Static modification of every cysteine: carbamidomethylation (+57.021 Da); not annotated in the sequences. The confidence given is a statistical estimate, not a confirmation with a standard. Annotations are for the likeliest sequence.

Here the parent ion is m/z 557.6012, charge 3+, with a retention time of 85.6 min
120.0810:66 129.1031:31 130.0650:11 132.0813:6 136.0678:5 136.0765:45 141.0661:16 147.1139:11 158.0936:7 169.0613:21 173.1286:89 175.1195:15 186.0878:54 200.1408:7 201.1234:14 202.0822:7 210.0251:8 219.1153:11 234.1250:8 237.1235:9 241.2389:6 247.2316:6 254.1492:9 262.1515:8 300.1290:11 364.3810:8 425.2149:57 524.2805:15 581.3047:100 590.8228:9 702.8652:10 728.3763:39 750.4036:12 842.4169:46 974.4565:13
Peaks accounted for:
y1 +R: 175.1195
y2 +S: 262.1515
y3 +Y: 425.2149
y4 +V: 524.2805
y5 +G: 581.3047
y6 +F: 728.3763
y7 +N: 842.4169
b2 +SL: 201.1234
y1-NH3: 158.0936
a2: 173.1286
internal-AN: 186.0878
internal-NS: 202.0822
internal-ANN: 300.1290
Imm-F: 120.0810
Imm-Y: 136.0765
First choice: SLNSGANNANFGVYSR, 0.99
Monoisotopic mass: 1669.7808 Da; Mass error: +0.6 ppm; Explained intensity: 73%; Cleavages seen: 8 of 15; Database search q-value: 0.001; Source protein: Vacuolating cytotoxin autotransporter (vacA, Q9ZKW5); Residues: 1076-1091; Neutral mass: 1669.782 Da; Residues the ladder does not order: S1-L2, N3-A9

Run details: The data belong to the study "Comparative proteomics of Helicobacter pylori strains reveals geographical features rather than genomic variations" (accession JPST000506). Sample details: organism: Helicobacter pylori. The digesting enzyme was trypsin.